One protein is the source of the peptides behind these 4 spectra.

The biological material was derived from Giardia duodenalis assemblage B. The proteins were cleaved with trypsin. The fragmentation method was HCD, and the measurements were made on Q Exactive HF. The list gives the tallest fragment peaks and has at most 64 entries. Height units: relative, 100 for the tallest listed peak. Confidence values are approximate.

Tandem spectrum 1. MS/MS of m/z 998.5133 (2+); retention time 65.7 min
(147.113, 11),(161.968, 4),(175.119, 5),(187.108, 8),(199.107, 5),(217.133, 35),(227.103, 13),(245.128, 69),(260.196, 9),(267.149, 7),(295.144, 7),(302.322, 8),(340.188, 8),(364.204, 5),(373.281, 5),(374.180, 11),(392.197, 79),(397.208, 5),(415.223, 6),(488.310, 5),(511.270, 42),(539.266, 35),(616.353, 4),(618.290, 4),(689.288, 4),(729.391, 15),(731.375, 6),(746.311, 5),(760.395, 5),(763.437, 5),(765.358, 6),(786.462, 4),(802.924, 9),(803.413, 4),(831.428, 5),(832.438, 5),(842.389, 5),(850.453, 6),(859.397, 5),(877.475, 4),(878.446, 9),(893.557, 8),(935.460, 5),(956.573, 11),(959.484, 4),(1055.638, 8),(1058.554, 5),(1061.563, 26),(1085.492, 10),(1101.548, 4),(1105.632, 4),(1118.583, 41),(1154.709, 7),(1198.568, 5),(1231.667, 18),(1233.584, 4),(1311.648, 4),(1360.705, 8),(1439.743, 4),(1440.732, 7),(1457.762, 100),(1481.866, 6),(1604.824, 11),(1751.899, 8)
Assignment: FPFFPELGPSNFQDLLK [very high, 99%]
Assignments:
- 147.113: y1
- 199.107: internal PE-CO
- 217.133: a2
- 227.103: internal PE
- 245.128: b2
- 260.196: y2
- 267.149: internal FF-CO
- 295.144: internal FF
- 340.188: internal PEL
- 364.204: a3
- 373.281: y3
- 374.180: b3-H2O
- 392.197: b3
- 397.208: internal PELG
- 488.310: y4
- 511.270: a4
- 539.266: b4
- 618.290: internal PFFPE
- 689.288: internal PSNFQD
- 729.391: y13++
- 731.375: internal PFFPEL
- 763.437: y6
- 765.358: b6
- 802.924: y14++
- 850.453: a7
- 877.475: y7
- 878.446: b7
- 935.460: b8
- 1061.563: y9
- 1101.548: b10-H2O
- 1118.583: y10
- 1231.667: y11
- 1233.584: b11
- 1360.705: y12
- 1439.743: y13-H2O
- 1440.732: y13-NH3
- 1457.762: y13
- 1604.824: y14
- 1751.899: y15

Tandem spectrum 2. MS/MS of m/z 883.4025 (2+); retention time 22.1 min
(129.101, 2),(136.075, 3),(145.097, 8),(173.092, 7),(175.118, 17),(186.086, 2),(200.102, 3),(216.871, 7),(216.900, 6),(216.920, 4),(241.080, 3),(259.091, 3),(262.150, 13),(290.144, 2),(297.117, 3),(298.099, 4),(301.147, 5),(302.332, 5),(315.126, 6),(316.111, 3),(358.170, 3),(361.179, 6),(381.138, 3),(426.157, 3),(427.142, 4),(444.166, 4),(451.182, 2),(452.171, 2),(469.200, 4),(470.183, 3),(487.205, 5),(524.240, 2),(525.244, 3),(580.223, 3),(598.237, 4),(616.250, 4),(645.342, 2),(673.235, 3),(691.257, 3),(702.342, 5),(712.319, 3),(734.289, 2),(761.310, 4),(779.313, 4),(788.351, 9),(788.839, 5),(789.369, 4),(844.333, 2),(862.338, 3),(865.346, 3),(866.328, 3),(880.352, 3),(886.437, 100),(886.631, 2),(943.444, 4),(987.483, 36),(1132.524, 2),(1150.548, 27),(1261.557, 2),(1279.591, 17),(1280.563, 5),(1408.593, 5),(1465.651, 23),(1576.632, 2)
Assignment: TAQGEEYTPSGGNIADR [very high, 99%]
Assignments:
- 136.075: imm. Y
- 145.097: a2
- 173.092: b2
- 175.118: y1
- 186.086: internal QG
- 200.102: internal AQ
- 241.080: internal EE-H2O
- 259.091: internal EE
- 290.144: y2
- 297.117: internal QGE-H2O
- 298.099: internal GEE-H2O
- 301.147: b3
- 315.126: internal QGE
- 316.111: internal GEE
- 358.170: b4
- 361.179: y3
- 469.200: b5-H2O
- 470.183: b5-NH3
- 487.205: b5
- 598.237: b6-H2O
- 616.250: b6
- 645.342: y6
- 702.342: y7
- 761.310: b7-H2O
- 779.313: b7
- 788.351: y15-H2O++
- 788.839: y15-NH3++
- 789.369: y8
- 862.338: b8-H2O
- 880.352: b8
- 886.437: y9
- 987.483: y10
- 1132.524: y11-H2O
- 1150.548: y11
- 1261.557: y12-H2O
- 1279.591: y12
- 1465.651: y14

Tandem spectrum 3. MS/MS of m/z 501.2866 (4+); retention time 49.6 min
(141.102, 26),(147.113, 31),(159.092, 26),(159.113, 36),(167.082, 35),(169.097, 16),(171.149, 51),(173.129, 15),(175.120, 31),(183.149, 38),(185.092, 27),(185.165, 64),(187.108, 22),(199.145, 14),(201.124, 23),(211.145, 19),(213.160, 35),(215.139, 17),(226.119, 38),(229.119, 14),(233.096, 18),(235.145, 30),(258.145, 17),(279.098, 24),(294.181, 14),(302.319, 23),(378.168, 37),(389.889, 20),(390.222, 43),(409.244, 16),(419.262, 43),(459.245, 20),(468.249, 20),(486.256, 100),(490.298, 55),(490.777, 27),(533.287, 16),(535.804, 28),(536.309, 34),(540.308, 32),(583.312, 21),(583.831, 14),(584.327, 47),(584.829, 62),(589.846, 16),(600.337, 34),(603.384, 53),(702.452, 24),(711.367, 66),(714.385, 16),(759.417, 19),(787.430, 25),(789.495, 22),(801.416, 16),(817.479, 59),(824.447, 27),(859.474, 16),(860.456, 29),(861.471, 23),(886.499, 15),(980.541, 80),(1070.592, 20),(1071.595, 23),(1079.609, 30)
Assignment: KEDLPQLVVYDVLAGSKK [very high, 99%]
Assignments:
- 147.113: y1
- 258.145: b2
- 378.168: internal VYD
- 409.244: y8++
- 419.262: y4
- 468.249: b4-H2O
- 486.256: b4
- 490.298: y5
- 490.777: y9++
- 540.308: y10++
- 583.312: b5
- 584.327: b10-H2O++
- 584.829: b10-H2O++ isotope
- 589.846: y11++
- 603.384: y6
- 702.452: y7
- 711.367: b6
- 817.479: y8
- 824.447: b7
- 980.541: y9
- 1079.609: y10

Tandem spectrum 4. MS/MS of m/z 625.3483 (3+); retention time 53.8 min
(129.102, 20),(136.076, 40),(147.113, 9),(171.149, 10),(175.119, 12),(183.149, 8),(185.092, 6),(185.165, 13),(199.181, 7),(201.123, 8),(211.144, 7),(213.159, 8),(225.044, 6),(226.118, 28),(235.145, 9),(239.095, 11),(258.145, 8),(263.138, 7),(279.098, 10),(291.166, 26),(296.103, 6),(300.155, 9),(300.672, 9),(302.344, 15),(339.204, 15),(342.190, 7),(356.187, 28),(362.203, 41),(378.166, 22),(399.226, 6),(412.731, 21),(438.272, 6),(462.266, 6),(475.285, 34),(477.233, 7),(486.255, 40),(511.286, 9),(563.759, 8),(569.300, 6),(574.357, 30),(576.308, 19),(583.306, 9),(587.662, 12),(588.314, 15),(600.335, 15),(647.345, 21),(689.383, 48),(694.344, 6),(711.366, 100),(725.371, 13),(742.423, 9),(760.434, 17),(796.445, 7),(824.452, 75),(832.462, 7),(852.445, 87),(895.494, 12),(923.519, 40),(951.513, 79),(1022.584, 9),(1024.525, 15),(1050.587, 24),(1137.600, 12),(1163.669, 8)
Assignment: KEDLPQLVVYDVLAGSK [very high, 99%]
Assignments:
- 129.102: y1-H2O
- 136.076: imm. Y
- 147.113: y1
- 183.149: internal LP-CO
- 185.165: internal LV-CO
- 211.144: internal LP
- 213.159: internal LV
- 226.118: internal PQ
- 235.145: internal VY-CO
- 258.145: b2
- 263.138: internal VY
- 279.098: internal YD
- 291.166: y3
- 339.204: internal LPQ
- 356.187: b6++
- 362.203: y4
- 378.166: internal VYD
- 399.226: internal DVLA
- 412.731: b7++
- 438.272: internal PQLV
- 462.266: b8++
- 475.285: y5
- 477.233: internal VVYD
- 486.255: b4
- 574.357: y6
- 583.306: b5
- 689.383: y7
- 694.344: b6-NH3
- 711.366: b6
- 742.423: y14-H2O++
- 824.452: b7
- 852.445: y8
- 923.519: b8
- 951.513: y9
- 1022.584: b9
- 1050.587: y10
- 1163.669: y11

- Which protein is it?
  Protein disulfide isomerase PDI2 (QR46_2940, A0A132NSS0).

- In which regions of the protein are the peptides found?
  FPFFPELGPSNFQDLLK (210-226), KEDLPQLVVYDVLAGSK (293-309), KEDLPQLVVYDVLAGSKK (293-310), TAQGEEYTPSGGNIADR (352-368).

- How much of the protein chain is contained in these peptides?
  That is 52 of 449 residues, so 12%.